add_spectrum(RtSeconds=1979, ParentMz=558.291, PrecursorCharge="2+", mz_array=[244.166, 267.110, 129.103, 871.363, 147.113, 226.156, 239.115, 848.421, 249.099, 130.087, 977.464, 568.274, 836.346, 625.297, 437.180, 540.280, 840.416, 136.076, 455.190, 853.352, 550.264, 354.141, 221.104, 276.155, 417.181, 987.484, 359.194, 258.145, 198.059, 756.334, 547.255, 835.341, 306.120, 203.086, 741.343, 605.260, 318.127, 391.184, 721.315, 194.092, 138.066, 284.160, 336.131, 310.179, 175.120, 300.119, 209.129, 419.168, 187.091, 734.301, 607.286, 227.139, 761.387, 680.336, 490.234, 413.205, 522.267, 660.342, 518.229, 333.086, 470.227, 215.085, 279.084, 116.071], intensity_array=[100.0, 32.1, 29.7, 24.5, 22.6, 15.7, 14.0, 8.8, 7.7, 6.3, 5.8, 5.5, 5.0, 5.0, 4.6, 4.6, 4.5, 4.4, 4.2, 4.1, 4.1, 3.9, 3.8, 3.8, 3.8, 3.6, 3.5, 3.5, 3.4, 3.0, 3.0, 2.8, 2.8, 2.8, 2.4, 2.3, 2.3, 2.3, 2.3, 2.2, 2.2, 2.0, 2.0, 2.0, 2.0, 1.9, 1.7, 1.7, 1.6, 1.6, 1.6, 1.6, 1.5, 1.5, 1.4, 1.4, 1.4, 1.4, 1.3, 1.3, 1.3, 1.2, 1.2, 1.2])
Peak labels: 147.113 = y1, 310.179 = y2, 741.343 = y7, 840.416 = y8, 987.484 = y9, 129.103 = y1-H2O, 130.087 = y1-NH3, 522.267 = y5-NH3, 136.076 = imm Y
Candidates:
- KFVSDSAAYK 0.90
Mods: none
Bond coverage: 5 of 9
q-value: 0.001
Probable second peptide in the scan: HESTLGMDPK [z=2] - 244.166 = y2, 267.110 = b2, 354.141 = b3, 359.194 = y3, 455.190 = b4, 490.234 = y4, 547.255 = y5, 568.274 = b5, 625.297 = b6, 660.342 = y6, 756.334 = b7, 761.387 = y7, 848.421 = y8, 871.363 = b8, 977.464 = y9

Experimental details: Organism of origin: Bombyx mori. Enzyme: trypsin. Measured on Orbitrap Exploris 480 (HCD).